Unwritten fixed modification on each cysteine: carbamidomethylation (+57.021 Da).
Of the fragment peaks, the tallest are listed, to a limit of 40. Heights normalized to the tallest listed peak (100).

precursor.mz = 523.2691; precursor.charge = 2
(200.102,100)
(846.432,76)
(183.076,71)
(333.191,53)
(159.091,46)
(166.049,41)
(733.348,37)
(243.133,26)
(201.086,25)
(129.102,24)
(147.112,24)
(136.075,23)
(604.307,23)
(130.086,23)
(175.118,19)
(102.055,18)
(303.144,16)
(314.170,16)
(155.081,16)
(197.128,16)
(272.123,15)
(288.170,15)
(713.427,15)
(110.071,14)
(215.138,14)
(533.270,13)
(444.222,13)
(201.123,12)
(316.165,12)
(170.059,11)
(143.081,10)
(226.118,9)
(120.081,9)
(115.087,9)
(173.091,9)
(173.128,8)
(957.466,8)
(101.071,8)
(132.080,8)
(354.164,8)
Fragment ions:
147.112: y1
333.191: y2
533.270: y4
604.307: y5
733.348: y6
846.432: y7
200.102: b2
129.102: y1-18
130.086: y1-17
316.165: y2-17
444.222: y3-18
957.466: y8-17
183.076: b2-17
115.087: AA-28 internal
143.081: AA internal
173.091: EA-28 internal
201.086: EA internal
215.138: IE-28 internal
243.133: IE internal
272.123: EAA internal
314.170: IEA internal
101.071: immonium Q
102.055: immonium E
159.091: immonium W
ID: AQIEAAEWK 99%
Explained intensity: 74%
Order not fixed by the main ion series: A1-Q2, A6-E7

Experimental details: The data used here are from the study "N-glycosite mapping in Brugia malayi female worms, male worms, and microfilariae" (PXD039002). The sample was obtained from Brugia malayi. Sample conditions: material: microfilariae; time: microfilariae; treatment: PNGase F deglycosylation in 18O water; extract: total tryptic peptides (no enrichment). Peptides were produced with trypsin as the protease. Spectra were recorded on Q Exactive using HCD fragmentation.